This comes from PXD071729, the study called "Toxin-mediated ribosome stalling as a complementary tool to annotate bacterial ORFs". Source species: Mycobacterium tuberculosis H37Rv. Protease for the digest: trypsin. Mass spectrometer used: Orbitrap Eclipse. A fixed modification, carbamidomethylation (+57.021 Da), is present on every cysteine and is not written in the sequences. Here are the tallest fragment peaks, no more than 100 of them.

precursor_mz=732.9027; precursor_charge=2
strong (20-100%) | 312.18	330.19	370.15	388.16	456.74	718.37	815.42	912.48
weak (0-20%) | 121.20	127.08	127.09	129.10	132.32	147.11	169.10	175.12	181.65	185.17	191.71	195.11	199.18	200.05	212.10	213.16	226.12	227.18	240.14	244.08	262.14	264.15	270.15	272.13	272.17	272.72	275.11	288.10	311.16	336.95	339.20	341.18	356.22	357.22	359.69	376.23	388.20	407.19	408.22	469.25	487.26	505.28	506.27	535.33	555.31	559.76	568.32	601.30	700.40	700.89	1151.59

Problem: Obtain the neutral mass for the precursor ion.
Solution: It is 1463.791 Da, since (m/z − 1.00728) × 2 gives that value.

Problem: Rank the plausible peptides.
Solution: VITPAAPPPPPDHR
Assignment confidence: near certain

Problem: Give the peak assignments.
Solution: {"175.12": "y1", "185.17": "a2", "213.16": "b2", "240.14": "int. PAA", "270.15": "int. TPA", "312.18": "y2", "341.18": "int. TPAA", "407.19": "int. PPPD", "408.22": "y7²⁺", "456.74": "y8²⁺", "535.33": "b6-H2O", "718.37": "y6", "815.42": "y7", "912.48": "y8", "1151.59": "y11"}

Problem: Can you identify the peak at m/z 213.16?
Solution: Ion: b2. m/z: 213.16. Corresponds to the first 2 residues (VI), charge 1+.

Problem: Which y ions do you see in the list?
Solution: y1, y2, y6, y7, y8 and y11.